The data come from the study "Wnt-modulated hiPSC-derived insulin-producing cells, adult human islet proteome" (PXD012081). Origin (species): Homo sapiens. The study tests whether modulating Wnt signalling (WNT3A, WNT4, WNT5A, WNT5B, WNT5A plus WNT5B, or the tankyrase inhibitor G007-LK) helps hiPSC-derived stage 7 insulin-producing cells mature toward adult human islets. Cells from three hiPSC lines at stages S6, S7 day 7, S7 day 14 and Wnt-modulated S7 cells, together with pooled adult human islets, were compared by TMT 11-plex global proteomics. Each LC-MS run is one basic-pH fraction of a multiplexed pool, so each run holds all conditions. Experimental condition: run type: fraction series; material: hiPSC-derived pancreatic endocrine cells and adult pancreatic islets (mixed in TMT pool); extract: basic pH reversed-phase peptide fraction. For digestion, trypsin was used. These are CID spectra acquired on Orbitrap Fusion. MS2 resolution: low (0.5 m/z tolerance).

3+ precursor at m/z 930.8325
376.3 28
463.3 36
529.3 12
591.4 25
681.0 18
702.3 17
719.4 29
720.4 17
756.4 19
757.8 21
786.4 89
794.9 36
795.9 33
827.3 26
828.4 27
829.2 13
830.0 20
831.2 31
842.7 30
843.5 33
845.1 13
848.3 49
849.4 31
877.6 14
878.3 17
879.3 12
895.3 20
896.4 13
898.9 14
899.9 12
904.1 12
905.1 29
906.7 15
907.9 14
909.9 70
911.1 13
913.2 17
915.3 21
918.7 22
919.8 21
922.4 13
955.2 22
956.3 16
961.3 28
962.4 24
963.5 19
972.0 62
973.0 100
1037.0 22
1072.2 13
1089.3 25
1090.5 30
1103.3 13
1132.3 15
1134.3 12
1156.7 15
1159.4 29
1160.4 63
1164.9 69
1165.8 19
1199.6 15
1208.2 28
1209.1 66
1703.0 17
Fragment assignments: 376.3 is y1 +K[+229.1629], 463.3 is y2 +S, 591.4 is y3 +Q, 719.4 is y4 +Q, 848.3 is y5 +E, 961.3 is y6 +L, 845.1 is y12^2, 918.7 is y13^2 +M[+15.9949], 529.3 is b3 +[+229.1629]-DAL, 756.4 is b5 +NL, 827.3 is b6 +A, 794.9 is b12^2, 972.0 is b15^2 +LQL, 1037.0 is b16^2 +E, 1164.9 is b18^2 +QQ, 1208.2 is b19^2 +S, 702.3 is y4-NH3, 842.7 is b13-H2O^2, 720.4 is y4 13C, 849.4 is y5 13C
Best hit: [+229.1629]-DALNLAQM[+15.9949]QEQTLQLEQQSK[+229.1629], 0.99
Mods: a TMT 6/10/11-plex tag on the N-terminus, oxidation on M8 and a TMT 6/10/11-plex tag on K20 | Monoisotopic mass: 2789.4635 Da | Share of listed intensity explained: 35% | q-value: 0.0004 | Order not fixed by the main ion series: D1-L3, N4-L5, Q9-T12, L13-Q14